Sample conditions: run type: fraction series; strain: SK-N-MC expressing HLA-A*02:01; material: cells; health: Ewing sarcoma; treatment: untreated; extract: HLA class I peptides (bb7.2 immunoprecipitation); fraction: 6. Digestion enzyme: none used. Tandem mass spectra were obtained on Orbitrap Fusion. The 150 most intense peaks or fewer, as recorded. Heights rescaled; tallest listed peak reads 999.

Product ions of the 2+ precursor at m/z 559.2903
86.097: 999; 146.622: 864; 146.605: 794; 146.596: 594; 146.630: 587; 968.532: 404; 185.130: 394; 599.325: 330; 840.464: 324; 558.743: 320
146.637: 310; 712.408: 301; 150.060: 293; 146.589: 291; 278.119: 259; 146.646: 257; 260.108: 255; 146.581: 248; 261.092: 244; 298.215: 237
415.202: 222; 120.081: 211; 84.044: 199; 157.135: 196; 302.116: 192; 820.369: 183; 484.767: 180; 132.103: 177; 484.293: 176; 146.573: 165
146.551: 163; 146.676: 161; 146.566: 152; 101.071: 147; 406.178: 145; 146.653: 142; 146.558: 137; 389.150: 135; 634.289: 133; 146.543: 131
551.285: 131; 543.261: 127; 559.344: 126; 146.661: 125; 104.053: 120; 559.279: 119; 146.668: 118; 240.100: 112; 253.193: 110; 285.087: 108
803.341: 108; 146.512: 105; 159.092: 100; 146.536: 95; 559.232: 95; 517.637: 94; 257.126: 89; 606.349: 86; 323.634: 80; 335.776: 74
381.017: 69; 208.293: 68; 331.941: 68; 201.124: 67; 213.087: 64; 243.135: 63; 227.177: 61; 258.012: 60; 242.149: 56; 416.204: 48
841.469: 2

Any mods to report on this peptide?
No modification to report.

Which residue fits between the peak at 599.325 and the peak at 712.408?
Subtraction gives 113.083, which matches the residue mass of leucine or isoleucine (L/I) (113.084).

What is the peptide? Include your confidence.
ALIWDIQQM
Match probability: 0.99
Could also be: -

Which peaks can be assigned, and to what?
84.04,imm Q-NH3
86.10,imm L/I
101.07,imm Q
104.05,imm M
150.06,y1
157.14,a2
159.09,imm W
185.13,b2
260.11,y2-H2O
261.09,y2-NH3
278.12,y2
298.22,b3
389.15,y3-NH3
406.18,y3
415.20,int. IWD
416.20,int. IWD isotope
484.29,b4
543.26,int. WDIQ
599.33,b5
634.29,y5
712.41,b6
803.34,y6-NH3
820.37,y6
840.46,b7
841.47,b7 isotope
968.53,b8

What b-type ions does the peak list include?
b2, b3, b4, b5, b6, b7 and b8.

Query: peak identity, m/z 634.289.
m/z 634.289, ion y5, the last 5 residues (DIQQM), charge 1+.

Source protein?
DDB1- and CUL4-associated factor 7 (DCAF7, P61962), residues 291 to 299.